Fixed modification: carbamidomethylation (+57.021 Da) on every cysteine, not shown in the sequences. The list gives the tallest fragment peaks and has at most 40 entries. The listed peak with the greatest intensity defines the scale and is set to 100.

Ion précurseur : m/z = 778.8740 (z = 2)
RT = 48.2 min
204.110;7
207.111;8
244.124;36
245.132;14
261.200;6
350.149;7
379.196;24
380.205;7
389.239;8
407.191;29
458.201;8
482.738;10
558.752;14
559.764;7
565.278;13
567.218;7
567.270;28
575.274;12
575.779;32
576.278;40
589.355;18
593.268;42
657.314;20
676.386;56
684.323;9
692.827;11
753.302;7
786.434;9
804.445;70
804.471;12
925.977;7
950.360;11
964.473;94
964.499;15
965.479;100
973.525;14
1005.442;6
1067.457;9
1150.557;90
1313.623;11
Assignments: 389.239 -> y3+, 589.355 -> y5+, 676.386 -> y6+, 804.445 -> y7+, 964.473 -> y8+, 482.738 -> y8++, 1150.557 -> y9+, 575.779 -> y9++, 1313.623 -> y10+, 657.314 -> y10++, 692.827 -> y11++, 244.124 -> b3+, 407.191 -> b4+, 593.268 -> b5+, 753.302 -> b6+, 1067.457 -> b9+, 786.434 -> y7-H2O+, 567.270 -> y9-NH3++, 684.323 -> y11-NH3++, 379.196 -> a4+, 565.278 -> a5+, 350.149 -> internal YW, 576.278 -> y9++ M+1, 965.479 -> y8+ M+1
Leading candidate: TAAYWCQSVTELK - very high, 99%
Mods: only the fixed ones
Elemental formula: C69H105N17O22S
Matched intensity: 83%
Bonds covered: 9 of 12
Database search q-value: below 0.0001
Species: Homo sapiens

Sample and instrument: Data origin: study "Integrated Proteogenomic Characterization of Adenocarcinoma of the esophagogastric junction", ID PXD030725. The sample was sourced from Homo sapiens. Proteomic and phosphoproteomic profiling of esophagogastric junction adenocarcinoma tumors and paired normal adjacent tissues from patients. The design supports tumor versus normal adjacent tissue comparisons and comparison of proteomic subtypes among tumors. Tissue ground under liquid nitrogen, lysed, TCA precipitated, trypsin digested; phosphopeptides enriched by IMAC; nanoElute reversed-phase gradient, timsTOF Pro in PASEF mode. Sample conditions: material: esophagogastric junction tissue. Proteolysis: trypsin.